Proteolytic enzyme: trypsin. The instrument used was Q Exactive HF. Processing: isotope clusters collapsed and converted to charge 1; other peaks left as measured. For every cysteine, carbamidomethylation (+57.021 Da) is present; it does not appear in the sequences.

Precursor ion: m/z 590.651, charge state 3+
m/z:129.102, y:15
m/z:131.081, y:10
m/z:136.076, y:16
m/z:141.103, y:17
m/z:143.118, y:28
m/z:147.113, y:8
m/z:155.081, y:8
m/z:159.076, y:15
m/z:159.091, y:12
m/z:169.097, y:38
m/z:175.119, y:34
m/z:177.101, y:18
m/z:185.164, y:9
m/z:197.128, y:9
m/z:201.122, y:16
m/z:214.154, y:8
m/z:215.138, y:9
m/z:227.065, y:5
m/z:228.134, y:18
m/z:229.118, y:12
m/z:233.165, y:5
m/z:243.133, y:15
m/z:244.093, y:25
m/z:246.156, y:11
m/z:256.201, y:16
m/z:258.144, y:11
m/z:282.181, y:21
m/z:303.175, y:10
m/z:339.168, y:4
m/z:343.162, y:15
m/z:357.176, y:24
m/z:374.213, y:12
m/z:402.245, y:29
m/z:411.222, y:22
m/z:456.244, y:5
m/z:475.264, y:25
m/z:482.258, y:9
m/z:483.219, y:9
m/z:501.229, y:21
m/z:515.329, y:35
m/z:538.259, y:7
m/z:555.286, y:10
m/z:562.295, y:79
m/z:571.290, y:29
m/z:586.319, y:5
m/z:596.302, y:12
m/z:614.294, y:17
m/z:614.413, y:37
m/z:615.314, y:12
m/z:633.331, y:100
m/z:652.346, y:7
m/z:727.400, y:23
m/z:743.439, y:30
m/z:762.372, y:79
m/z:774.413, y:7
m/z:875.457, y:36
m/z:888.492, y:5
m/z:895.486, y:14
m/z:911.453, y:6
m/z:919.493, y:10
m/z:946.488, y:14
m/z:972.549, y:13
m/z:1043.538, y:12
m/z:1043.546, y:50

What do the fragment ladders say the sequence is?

The neutral mass of the precursor (m/z 590.651, 3+) is 1768.931 Da.

y fragments, read from the C-terminus, starting with one water and one proton (19.018):
y1 175.119: +156.101 = R
y2 246.156: +71.037 = A
y3 374.213: +128.057 = Q
y4 475.264: +101.051 = T
y5 562.295: +87.031 = S
y6 633.331: +71.036 = A
y7 762.372: +129.041 = E
y8 875.457: +113.085 = L/I
y9 946.488: +71.031 = A
y10 1043.546: +97.058 = P
The whole peptide (MH+) lies 726.39 above the last y ion, matching a gap, left open

b ladder, starting at 1.007 for a proton, read from the N-terminus:
b2 159.076: +158.069 = a gap that fits A + S, or G + T (order open)
b3 258.144: +99.068 = V
b5 501.229: +243.085 = a gap that fits D + Q, or E + N, or G + W (order open)
b7 727.400: +226.171 = possibly L/I + L/I
b9 895.486: +168.086 = a gap that fits A + P (order open)

What the steps support is {158.069}V{243.085}{226.171}PALEASTQAR; they leave the rest open. Read L as L or I.

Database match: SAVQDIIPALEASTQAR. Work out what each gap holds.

The gap of 158.069 is SA, calculated 158.069.
The gap of 243.085 is QD, calculated 243.086.
The gap of 226.171 is II, calculated 226.168.
The whole peptide comes to 1768.932 Da, against 1768.931 measured.

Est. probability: 0.99
Ions assigned: 633.33 = y6; 762.37 = y7; 562.30 = y5; 1043.55 = y10; 169.10 = PA internal; 875.46 = y8; 175.12 = y1; 244.09 = QD internal; 475.26 = y4; 357.18 = QDI internal; 727.40 = b7; 411.22 = PALE internal; 282.18 = IPA internal; 501.23 = b5; 228.13 = VQ internal; 141.10 = PA-CO internal; 201.12 = DI-CO internal; 243.13 = LE internal; 343.16 = VQD internal; 159.08 = b2; 895.49 = b9; 946.49 = y9; 615.31 = y6-H2O; 229.12 = DI internal; 596.30 = b6-H2O; 374.21 = y3; 258.14 = b3; 246.16 = y2; 131.08 = a2; 483.22 = b5-H2O; 215.14 = LE-CO internal; 482.26 = PALEA internal; 456.24 = VQDI internal